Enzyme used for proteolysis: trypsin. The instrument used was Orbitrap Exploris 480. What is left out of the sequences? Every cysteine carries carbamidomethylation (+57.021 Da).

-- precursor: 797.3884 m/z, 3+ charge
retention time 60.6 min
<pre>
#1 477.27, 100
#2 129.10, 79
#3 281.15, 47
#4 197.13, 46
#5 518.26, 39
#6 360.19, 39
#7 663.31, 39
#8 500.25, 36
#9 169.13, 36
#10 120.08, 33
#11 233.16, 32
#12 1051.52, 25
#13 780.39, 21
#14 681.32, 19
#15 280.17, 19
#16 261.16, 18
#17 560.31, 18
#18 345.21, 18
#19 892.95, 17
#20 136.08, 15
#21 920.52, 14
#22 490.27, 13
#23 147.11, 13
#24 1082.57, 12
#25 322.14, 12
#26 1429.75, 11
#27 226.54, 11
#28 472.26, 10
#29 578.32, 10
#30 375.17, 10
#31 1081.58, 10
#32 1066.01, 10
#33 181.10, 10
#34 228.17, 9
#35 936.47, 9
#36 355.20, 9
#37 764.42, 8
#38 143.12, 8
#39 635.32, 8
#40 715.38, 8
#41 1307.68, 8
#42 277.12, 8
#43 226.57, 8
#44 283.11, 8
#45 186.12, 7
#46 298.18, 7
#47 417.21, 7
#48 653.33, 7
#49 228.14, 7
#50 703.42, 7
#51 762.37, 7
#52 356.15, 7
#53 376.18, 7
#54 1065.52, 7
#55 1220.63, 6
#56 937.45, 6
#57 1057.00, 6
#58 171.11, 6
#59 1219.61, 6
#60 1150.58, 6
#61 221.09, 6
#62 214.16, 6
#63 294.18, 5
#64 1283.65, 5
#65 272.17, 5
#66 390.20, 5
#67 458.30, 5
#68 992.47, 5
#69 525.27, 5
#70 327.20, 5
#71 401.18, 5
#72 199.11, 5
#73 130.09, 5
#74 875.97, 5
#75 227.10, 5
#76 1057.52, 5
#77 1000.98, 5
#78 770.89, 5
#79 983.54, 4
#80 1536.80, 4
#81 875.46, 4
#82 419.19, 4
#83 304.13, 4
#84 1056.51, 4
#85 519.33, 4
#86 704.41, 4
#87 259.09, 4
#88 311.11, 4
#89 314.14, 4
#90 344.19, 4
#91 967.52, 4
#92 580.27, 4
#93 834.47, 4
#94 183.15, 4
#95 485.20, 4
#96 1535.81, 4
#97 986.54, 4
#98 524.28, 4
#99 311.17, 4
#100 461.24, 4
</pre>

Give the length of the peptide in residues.
The peptide has 20 residues.

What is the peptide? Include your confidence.
LFEESPEEPIHDYTPSPFKK
Confidence in the match: 99%

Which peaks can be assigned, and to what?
{"120.08": "immonium F", "129.10": "y1-H2O", "130.09": "y1-NH3", "136.08": "immonium Y", "147.11": "y1", "233.16": "a2", "261.16": "b2", "390.20": "b3", "519.33": "y4", "703.42": "y6", "715.38": "y12++", "770.89": "y13-H2O++", "892.95": "y15++", "936.47": "y16++", "967.52": "y8", "992.47": "y17-NH3++", "1000.98": "y17++", "1056.51": "y18-H2O++", "1057.00": "y18-NH3++", "1065.52": "y18++", "1082.57": "y9", "1219.61": "y10", "1429.75": "y12"}
Likely co-fragmented peptide: GIGTNVGCYGGVLPTK, charge 2, m/z 796.91; its peaks: b2 171.11, b3 228.14, y3 345.21, y4 458.30, y10 1051.52